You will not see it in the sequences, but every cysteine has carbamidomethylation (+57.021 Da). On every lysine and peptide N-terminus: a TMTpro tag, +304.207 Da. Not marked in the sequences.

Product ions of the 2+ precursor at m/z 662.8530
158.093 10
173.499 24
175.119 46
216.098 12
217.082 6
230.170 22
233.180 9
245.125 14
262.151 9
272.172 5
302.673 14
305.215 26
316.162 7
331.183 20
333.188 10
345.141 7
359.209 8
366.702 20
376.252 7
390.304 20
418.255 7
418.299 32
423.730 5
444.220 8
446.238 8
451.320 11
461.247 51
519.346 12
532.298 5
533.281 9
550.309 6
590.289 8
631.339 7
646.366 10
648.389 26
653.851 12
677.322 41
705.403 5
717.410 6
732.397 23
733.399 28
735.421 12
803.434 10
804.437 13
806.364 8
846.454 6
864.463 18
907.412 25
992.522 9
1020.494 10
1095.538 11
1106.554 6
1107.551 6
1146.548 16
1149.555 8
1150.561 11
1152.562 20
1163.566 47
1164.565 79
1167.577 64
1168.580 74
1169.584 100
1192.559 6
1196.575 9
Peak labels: y1-NH3 158.093 | y1 175.119 | y2-NH3 245.125 | y2 262.151 | cleaved tag 305.215 | y3-NH3 316.162 | y3 333.188 | int. SEQ 345.141 | a1 390.304 | b1 418.299 | y4-NH3 444.220 | y4 461.247 | b2 519.346 | y5 590.289 | b3 648.389 | prec-H2O^2+ 653.851 | y6 677.322 | b4-H2O 717.410 | b4 735.421 | y7 806.364 | b5-H2O 846.454 | b5 864.463 | y8 907.412 | b6 992.522
Candidate sequences:
* LTESEQASR	0.99
Mods: only the fixed ones | Calculated monoisotopic mass: 1323.6955 Da | Precursor mass error: -3.1 ppm | Bond coverage: 8 of 8 | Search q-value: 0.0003 | Taxon: Rattus norvegicus

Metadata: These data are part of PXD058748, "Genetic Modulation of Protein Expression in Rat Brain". The sample comes from Rattus norvegicus. Conditions of this sample: material: whole brain. Enzyme: trypsin. Tandem mass spectra were obtained on Orbitrap Fusion by means of HCD fragmentation.